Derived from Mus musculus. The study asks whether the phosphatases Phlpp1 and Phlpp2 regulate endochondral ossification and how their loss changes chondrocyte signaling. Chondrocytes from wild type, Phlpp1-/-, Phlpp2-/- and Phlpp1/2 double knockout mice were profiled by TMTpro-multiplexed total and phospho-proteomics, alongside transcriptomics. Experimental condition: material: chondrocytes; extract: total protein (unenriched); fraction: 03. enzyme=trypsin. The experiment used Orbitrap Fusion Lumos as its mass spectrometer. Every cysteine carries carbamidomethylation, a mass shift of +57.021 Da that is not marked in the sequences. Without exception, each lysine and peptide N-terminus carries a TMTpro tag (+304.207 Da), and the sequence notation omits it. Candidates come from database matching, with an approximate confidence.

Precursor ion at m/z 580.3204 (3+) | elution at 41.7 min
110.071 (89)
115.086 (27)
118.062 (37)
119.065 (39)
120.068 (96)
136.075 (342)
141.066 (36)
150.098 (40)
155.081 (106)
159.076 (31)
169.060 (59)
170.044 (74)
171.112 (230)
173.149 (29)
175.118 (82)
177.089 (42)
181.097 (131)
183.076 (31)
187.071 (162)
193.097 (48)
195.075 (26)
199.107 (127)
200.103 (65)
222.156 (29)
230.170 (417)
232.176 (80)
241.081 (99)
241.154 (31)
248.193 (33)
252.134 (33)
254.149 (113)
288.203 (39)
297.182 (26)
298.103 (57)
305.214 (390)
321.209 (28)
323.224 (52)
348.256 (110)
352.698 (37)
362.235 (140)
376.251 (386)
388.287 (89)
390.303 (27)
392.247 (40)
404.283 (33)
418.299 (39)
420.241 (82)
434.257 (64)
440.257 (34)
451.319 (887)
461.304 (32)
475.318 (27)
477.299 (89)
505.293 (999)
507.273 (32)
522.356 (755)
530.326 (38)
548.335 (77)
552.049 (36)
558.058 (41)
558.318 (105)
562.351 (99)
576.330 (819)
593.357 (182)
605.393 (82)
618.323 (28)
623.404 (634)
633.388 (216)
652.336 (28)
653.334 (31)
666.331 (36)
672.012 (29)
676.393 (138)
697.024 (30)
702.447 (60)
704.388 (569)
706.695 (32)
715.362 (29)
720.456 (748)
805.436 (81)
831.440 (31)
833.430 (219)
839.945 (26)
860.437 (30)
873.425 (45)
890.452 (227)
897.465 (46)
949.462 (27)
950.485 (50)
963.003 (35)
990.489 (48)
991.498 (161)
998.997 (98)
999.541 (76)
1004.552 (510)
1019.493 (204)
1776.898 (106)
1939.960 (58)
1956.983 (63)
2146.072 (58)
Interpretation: AEAQEGEPTAK [0.99]
Mods: only the fixed ones | Calculated mass: 1737.9394 Da | Error: -0.0 ppm | Explained intensity: 63% | Backbone bonds with an ion: 10 of 10 | Taxon: Mus musculus | Neutral mass: 1737.939 Da | Order taken from the database: none
Peak labels: y1 +K (451.319), y2 +A (522.356), y3 +T (623.404), y4 +P (720.456), b1 +A (376.251), b2 +E (505.293), b3 +A (576.330), b4 +Q (704.388), b5 +E (833.430), b6 +G (890.452), b7 +E (1019.493), y3-H2O (605.393), y4-H2O (702.447), b3-H2O (558.318), b6-NH3 (873.425), a1 (348.256), a2 (477.299), a3 (548.335), a4 (676.393), a5 (805.436), a7 (991.498), internal-EG-CO (159.076), internal-EG-H2O (169.060), internal-PT-CO (171.112), internal-PT-H2O (181.097), internal-EG (187.071), internal-PT (199.107), internal-AQ (200.103), cleaved tag (305.214)